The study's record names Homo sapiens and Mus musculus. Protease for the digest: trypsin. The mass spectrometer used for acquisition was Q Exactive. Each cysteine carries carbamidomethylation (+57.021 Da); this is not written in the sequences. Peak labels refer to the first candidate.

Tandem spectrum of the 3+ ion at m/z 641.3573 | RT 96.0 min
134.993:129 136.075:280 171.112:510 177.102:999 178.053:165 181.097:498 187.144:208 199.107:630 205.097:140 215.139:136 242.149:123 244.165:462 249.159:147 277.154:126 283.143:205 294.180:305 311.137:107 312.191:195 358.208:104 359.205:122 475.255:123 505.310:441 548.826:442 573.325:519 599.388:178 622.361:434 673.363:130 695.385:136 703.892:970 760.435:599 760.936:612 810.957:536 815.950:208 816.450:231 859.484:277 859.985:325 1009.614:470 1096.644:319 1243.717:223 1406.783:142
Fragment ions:
m/z 244.17: y2 +PK
m/z 358.21: y3 +N
m/z 599.39: y5 +KL
m/z 1009.61: y9
m/z 505.31: y9(2+)
m/z 1096.64: y10 +S
m/z 548.83: y10(2+)
m/z 1243.72: y11 +F
m/z 622.36: y11(2+)
m/z 1406.78: y12 +Y
m/z 703.89: y12(2+)
m/z 760.44: y13(2+) +I
m/z 810.96: y14(2+) +T
m/z 859.48: y15(2+) +P
m/z 573.33: y15(3+)
m/z 205.10: b2 +GF
m/z 695.39: y12-NH3(2+)
m/z 177.10: a2
m/z 171.11: internal PT-CO
m/z 181.10: internal PT-H2O
m/z 187.14: internal TI-CO
m/z 199.11: internal PT
m/z 215.14: internal TI
m/z 249.16: internal IY-CO
m/z 277.15: internal IY
m/z 283.14: internal YF-CO
m/z 294.18: internal PTI-H2O
m/z 311.14: internal YF
m/z 312.19: internal PTI
m/z 475.26: internal PTIY
m/z 136.08: imm. Y
m/z 760.94: y13(2+)+i
m/z 859.99: y15(2+)+i
Best hit: GFPTIYFSPANKKLNPK 0.99
Formula: C92H140N22O23 | Theoretical neutral mass: 1921.0462 Da | Mass error: +2.0 ppm | Share of listed intensity explained: 91% | Bond coverage: 10 of 16 | Protein's organism: Homo sapiens